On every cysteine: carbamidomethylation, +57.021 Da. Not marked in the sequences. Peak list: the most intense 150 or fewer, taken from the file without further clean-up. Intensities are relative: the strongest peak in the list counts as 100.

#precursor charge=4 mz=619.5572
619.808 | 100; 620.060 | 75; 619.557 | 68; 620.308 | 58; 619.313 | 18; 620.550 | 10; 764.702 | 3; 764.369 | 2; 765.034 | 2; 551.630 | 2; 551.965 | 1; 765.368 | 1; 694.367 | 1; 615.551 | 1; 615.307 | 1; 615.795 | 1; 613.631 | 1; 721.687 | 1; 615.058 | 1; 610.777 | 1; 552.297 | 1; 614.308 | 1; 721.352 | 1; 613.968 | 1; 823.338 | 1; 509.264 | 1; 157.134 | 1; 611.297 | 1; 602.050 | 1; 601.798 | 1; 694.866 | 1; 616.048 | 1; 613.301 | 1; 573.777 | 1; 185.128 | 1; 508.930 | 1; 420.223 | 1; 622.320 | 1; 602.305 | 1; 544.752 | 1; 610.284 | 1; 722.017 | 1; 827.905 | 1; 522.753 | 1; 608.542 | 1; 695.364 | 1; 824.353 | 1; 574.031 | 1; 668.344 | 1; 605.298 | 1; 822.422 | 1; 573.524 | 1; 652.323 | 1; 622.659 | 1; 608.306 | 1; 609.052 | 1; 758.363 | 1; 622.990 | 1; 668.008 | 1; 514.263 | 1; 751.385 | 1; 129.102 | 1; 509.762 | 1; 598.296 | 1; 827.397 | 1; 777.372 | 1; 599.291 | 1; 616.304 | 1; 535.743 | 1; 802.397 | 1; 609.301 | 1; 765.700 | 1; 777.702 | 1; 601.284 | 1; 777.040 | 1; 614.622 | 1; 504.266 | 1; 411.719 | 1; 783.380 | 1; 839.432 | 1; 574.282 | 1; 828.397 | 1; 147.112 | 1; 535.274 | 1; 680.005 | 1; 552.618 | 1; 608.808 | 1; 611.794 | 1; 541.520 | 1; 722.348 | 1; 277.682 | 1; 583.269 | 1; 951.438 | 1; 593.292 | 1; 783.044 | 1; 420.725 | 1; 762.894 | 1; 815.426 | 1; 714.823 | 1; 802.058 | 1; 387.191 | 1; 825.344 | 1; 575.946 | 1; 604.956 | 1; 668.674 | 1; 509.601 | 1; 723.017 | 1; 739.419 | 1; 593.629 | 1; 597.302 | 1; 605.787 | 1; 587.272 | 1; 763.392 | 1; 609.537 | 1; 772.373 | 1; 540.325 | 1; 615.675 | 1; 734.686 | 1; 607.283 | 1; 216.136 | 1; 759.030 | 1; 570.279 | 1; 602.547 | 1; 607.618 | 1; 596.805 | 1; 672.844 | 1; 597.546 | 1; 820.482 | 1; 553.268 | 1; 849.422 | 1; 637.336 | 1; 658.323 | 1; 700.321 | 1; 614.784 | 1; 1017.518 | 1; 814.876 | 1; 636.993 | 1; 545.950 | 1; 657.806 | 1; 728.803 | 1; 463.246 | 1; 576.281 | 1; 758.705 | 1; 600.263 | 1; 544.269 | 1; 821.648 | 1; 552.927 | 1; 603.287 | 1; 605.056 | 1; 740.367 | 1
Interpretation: ALECHPDKHPENPKAVETFQK (confident)
Theoretical neutral mass: 2474.2012 Da
Backbone bonds with an ion: 14 of 20
Precursor neutral mass: 2474.200 Da
Order not fixed by the main ion series: P6-D7, P10-E11, P13-K14, E17-Q20
Annotated peaks: y1 (147.11) | y5 (652.32) | y6 (751.39) | y7 (822.42) | y7++ (411.72) | y12++ (694.37) | y12+++ (463.25) | y13++ (762.89) | y13+++ (508.93) | y14+++ (551.63) | y16+++ (622.32) | y17+++ (668.01) | y18+++ (721.35) | y19+++ (764.37) | y19++++ (573.52) | y20+++ (802.06) | y20++++ (601.80) | b2 (185.13) | b7 (823.34) | b8 (951.44) | b9++ (544.75) | b11++ (657.81) | b12++ (714.82) | b14++ (827.40) | b20+++ (777.04) | y1-H2O (129.10) | y11-NH3++ (637.34) | b9-H2O++ (535.74) | a2 (157.13) | p-H2O++++ (615.06) | p-NH3++++ (615.31) | p++++ (619.56) | y13+++ 13C (509.26) | y13+++ 13C2 (509.60) | y14+++ 13C (551.97) | y14+++ 13C2 (552.30) | y19++++ 13C (573.78) | y19++++ 13C2 (574.03) | y19++++ 13C3 (574.28) | y20++++ 13C (602.05) | y20++++ 13C2 (602.31) | p++++ 13C (619.81) | p++++ 13C2 (620.06) | p++++ 13C3 (620.31) | y16+++ 13C (622.66) | y16+++ 13C2 (622.99) | y17+++ 13C (668.34) | y17+++ 13C2 (668.67) | y12++ 13C (694.87) | y12++ 13C2 (695.36) | y18+++ 13C (721.69) | y18+++ 13C2 (722.02) | y18+++ 13C3 (722.35) | y13++ 13C (763.39) | y19+++ 13C (764.70) | y19+++ 13C2 (765.03) | y19+++ 13C3 (765.37) | b20+++ 13C (777.37) | b20+++ 13C2 (777.70) | y20+++ 13C (802.40) | b14++ 13C (827.91)

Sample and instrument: Experimental condition: run type: standard. Fragmentation mode: HCD. These are synthetic peptides, not a digest.